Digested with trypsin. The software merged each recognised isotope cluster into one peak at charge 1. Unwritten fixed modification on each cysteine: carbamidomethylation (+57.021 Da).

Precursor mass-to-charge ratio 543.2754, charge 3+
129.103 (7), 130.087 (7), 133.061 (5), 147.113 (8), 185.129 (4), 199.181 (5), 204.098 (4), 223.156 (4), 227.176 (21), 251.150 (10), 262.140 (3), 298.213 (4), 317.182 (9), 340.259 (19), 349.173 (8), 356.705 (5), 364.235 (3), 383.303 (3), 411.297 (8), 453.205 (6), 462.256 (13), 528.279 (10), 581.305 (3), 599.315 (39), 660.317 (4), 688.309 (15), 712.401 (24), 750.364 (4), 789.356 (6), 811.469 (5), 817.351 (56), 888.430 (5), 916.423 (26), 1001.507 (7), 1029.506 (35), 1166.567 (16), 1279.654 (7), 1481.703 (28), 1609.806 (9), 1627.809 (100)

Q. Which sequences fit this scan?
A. IREECEVLHLSDK [near certain]

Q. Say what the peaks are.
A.
- y1-H2O, 129.103
- y1-NH3, 130.087
- y1, 147.113
- internal LH-CO, 223.156
- internal LH, 251.150
- y2, 262.140
- y3, 349.173
- y6²⁺, 356.705
- internal LHL, 364.235
- y4, 462.256
- b4, 528.279
- y5-H2O, 581.305
- y5, 599.315
- a5, 660.317
- b5, 688.309
- y6, 712.401
- a6, 789.356
- y7, 811.469
- b6, 817.351
- a7, 888.430
- b7, 916.423
- a8, 1001.507
- b8, 1029.506
- b9, 1166.567
- b10, 1279.654
- b12, 1481.703
- precursor, 1627.809

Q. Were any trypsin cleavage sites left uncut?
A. 1 in total, after R2.